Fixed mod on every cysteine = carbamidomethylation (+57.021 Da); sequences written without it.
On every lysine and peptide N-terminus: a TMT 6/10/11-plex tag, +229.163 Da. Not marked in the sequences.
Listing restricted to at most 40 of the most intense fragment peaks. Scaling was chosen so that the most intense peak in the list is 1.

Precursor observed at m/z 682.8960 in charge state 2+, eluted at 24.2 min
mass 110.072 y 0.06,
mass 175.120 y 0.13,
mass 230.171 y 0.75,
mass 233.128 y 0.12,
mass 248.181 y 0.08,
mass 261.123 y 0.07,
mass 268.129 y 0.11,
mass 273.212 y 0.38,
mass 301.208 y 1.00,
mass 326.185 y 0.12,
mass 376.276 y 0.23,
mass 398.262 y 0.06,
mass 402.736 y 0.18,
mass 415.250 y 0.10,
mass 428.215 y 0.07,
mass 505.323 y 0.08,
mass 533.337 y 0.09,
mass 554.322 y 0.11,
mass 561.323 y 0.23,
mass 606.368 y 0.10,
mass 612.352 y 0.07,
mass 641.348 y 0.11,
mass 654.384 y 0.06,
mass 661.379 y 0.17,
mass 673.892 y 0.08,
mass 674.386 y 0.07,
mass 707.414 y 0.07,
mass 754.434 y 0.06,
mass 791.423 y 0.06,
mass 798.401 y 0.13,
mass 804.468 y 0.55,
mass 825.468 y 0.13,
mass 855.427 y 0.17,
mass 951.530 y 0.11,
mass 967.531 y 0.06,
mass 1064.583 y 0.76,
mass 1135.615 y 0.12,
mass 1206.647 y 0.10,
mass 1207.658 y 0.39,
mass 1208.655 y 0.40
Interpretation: APYPTTEK
Estimated probability: 99%
Competing matches: none close
Formula: C57[13C]8H103N11[15N]2O18; Calculated mass: 1363.7753 Da; Intensity explained: 62%; Taxon: Rattus norvegicus
Identified fragments: cleaved tag 230.171; PY-CO internal 233.128; PY internal 261.123; a1 273.212; b1 301.208; y1 376.276; b2 398.262; y5++ 402.736; y2 505.323; b3 561.323; y3 606.368; prec-H2O++ 673.892; prec-NH3++ 674.386; y4 707.414; y5 804.468; y6 967.531; y7 1064.583

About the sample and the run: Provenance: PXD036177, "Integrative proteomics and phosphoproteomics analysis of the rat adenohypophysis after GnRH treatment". This sample is of Rattus norvegicus origin. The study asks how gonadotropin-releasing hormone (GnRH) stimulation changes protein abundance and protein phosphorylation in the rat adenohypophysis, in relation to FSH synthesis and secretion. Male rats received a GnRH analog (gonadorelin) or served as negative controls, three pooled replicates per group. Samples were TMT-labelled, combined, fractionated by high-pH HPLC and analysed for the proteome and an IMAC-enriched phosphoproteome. The digesting enzyme was trypsin. Data were collected with HCD fragmentation on Q Exactive HF.